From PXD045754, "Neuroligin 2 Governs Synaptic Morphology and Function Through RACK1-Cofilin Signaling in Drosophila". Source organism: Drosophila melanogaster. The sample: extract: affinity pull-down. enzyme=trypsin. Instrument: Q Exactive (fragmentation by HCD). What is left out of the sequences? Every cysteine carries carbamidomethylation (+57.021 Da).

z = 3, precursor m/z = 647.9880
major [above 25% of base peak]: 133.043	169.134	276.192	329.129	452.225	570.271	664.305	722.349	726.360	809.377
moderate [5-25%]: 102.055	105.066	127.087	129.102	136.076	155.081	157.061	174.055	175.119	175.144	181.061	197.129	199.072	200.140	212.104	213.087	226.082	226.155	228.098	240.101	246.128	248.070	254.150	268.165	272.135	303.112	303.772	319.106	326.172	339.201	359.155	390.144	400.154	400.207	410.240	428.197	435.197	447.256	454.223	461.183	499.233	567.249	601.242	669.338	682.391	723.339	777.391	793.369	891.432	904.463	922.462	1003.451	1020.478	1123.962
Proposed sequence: CPAVAAVGPVENLPDYNR
Match confidence: firm, 99%
Chemical formula: C84H132N24O27S
Calculated mass: 1940.9414 Da
Intensity explained: 54%
Bond coverage: 13 of 17
Source protein: Mitochondrial-processing peptidase subunit beta (UQCR-C1, Q9VFF0)
Residues: 443-460
Species: Drosophila melanogaster
Residues the ladder does not order: C1-A3, P9-V10, Y16-N17
Fragment ions:
- 102.055: imm E
- 127.087: int. GP-CO
- 133.043: a1
- 136.076: imm Y
- 155.081: int. GP
- 169.134: int. PV-CO
- 175.119: y1
- 197.129: int. PV
- 213.087: int. PD
- 254.150: int. VGP
- 268.165: int. PAV
- 272.135: y2-NH3
- 326.172: int. PVE
- 329.129: b3
- 339.201: int. PAVA
- 410.240: int. PAVAA
- 428.197: b4
- 435.197: y3-NH3
- 452.225: y3
- 499.233: b5
- 567.249: y4
- 570.271: b6
- 664.305: y5
- 669.338: b7
- 726.360: b8
- 777.391: y6
- 891.432: y7
- 904.463: b10-H2O
- 1003.451: y8-NH3
- 1020.478: y8